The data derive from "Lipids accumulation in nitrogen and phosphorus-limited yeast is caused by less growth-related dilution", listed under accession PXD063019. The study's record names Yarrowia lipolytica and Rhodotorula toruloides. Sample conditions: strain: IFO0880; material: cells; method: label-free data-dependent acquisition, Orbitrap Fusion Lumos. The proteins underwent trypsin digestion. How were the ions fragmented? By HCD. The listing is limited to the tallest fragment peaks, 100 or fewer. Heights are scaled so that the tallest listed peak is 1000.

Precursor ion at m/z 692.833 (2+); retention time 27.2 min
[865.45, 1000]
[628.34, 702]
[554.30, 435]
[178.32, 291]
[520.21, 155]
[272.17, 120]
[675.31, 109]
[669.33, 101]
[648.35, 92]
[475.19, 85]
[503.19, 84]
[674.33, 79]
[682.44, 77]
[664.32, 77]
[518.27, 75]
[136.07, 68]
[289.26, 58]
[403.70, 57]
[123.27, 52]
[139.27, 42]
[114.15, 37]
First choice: YGGGGQPVDPANPR - 90%
Elemental formula: C59H89N19O20
Calculated mass: 1383.6531 Da
Explained intensity: 52%
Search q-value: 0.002
Specificity: one end was not made by the enzyme
Order not shown by the fragments: Y1-Q6, P7-V8, P10-N12, P13-R14
Assignments:
| m/z | ion |
|---|---|
| 136.07 | imm(Y) |
| 272.17 | y2 |
| 503.19 | b6-NH3 |
| 520.21 | b6 |
| 554.30 | y5 |
| 669.33 | y6 |
| 865.45 | y8 |